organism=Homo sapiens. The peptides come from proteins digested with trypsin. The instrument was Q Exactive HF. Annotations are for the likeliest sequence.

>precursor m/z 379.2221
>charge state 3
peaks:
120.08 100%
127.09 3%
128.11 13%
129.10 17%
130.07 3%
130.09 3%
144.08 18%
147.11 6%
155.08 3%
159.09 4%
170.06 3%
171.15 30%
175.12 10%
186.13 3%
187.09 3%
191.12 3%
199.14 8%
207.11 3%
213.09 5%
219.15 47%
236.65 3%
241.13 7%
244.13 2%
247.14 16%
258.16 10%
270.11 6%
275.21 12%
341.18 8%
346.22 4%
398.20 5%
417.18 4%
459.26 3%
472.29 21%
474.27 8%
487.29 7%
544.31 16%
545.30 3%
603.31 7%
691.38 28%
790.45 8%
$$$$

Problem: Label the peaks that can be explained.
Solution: y1 at 147.11, y2 at 275.21, y4 at 487.29, y5 at 544.31, y6 at 691.38, y7 at 790.45, b2 at 199.14, b3 at 346.22, y1-H2O at 129.10, y1-NH3 at 130.09, a2 at 171.15, internal GP-CO at 127.09, internal GP at 155.08, internal PD at 213.09, internal VF-CO at 219.15, internal VF at 247.14, internal GPD at 270.11, internal PDK at 341.18, internal GPDK at 398.20, internal FGPD at 417.18, imm(F) at 120.08

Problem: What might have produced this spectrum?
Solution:
  VVFVFGPDKK: 99%

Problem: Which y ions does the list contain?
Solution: y1, y2, y4, y5, y6 and y7.